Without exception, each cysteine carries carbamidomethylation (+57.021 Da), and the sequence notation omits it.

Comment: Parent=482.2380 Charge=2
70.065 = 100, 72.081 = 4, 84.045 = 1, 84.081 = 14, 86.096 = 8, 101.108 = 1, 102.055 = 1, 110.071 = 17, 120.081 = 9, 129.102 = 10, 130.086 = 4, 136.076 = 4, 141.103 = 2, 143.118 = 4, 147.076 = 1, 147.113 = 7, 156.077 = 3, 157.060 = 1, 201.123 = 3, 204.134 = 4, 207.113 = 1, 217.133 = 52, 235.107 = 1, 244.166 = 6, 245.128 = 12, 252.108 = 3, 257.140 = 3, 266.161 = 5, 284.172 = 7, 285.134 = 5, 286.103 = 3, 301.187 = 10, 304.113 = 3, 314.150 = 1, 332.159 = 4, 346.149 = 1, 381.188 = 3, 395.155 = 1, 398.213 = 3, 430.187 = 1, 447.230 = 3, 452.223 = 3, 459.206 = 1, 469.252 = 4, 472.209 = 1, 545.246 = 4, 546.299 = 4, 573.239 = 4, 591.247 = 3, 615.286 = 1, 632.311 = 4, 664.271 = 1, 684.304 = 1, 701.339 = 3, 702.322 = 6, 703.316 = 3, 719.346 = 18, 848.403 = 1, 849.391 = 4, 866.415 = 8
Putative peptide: PFSYANHK
Confidence: almost certain, 99%
Other candidates: -
Mods: none
Calculated monoisotopic mass: 962.4610 Da
Cleavages seen: 7 of 7
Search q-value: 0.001
From protein: Histidine--tRNA ligase (hisS, P56455)
Order not fixed by the main ion series: none
Peak labels: imm P at 70.065; imm K-NH3 at 84.081; imm K at 101.108; imm H at 110.071; imm F at 120.081; y1-H2O+ at 129.102; y1-NH3+ at 130.086; imm Y at 136.076; y1+ at 147.113; int. FS-CO at 207.113; a2+ at 217.133; int. FS at 235.107; b2+ at 245.128; int. NH at 252.108; y2-H2O+ at 266.161; y2+ at 284.172; b3-H2O+ at 314.150; b3+ at 332.159; y3-NH3+ at 381.188; y3+ at 398.213; y4-NH3+ at 452.223; y4+ at 469.252; y5-NH3+ at 615.286; y5+ at 632.311; y6-H2O+ at 701.339; y6-NH3+ at 702.322; y6+ at 719.346; y7-H2O+ at 848.403; y7-NH3+ at 849.391; y7+ at 866.415

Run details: Digest: trypsin.